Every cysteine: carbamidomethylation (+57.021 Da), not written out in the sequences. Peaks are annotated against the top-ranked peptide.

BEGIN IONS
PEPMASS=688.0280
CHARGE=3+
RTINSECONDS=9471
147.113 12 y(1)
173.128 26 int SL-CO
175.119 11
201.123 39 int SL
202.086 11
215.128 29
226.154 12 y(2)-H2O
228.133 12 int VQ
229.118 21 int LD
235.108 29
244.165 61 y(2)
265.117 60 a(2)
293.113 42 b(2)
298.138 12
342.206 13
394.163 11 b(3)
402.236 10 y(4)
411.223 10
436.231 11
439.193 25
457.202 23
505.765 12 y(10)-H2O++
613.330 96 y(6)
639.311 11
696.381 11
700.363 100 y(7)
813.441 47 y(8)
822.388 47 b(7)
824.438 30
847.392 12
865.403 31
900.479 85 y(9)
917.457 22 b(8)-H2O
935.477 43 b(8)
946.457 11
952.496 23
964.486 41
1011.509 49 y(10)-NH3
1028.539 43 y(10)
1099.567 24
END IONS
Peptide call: YETSLLDLVQSLSPNSAPK
Match probability: 99%
Chemical formula: C91H148N22O32
Theoretical neutral mass: 2061.0630 Da
Precursor error: -0.4 ppm
Cleavages seen: 12 of 18
Order not shown by the fragments: Y1-E2, S4-D7, P14-N15, S16-A17

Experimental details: The sample material stems from Mus musculus. Experimental condition: strain: Pkd1 flox/flox; Pax8rtTA; TetOCre; material: primary kidney cell culture; extract: anti-Anks3 immunoprecipitate, 75 kDa gel band. For digestion, trypsin was used. Instrument used: Q Exactive Plus.